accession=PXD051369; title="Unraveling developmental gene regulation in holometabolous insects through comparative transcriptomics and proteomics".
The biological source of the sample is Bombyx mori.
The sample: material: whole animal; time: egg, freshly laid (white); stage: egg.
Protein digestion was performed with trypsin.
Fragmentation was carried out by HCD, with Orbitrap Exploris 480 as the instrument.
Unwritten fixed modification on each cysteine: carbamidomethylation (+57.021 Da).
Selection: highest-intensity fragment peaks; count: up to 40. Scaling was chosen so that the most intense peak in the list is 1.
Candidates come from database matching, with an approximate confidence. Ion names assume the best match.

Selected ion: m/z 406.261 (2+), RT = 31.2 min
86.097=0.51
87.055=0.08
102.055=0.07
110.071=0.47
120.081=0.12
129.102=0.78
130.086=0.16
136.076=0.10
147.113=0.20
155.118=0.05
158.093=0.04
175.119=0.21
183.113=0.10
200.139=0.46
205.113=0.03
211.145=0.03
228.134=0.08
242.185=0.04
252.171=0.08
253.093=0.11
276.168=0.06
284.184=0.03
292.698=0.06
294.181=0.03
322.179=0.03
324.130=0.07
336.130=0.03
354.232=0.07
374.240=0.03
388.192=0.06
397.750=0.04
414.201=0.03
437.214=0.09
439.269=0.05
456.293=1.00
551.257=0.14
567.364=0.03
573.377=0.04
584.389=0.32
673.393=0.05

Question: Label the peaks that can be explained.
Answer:
- y1 +R, 175.119
- y4 +PLA, 456.293
- y5 +K, 584.389
- y5++, 292.698
- b2 +NL, 228.134
- y1-NH3, 158.093
- y4-NH3, 439.269
- y5-NH3, 567.364
- y5-NH3++, 284.184
- a1, 87.055
- a2, 200.139
- parent-NH3++, 397.750
- int PL, 211.145
- int LK, 242.185
- Imm-L/I, 86.097

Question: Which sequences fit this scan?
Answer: NLKPLAR
How sure: good, 90%
Likely interfering peptide: HDAINIK/2 at m/z 405.73, with y1 147.113, b2 253.093, b3 324.130, y3 374.240, b4 437.214, b5 551.257, y6 673.393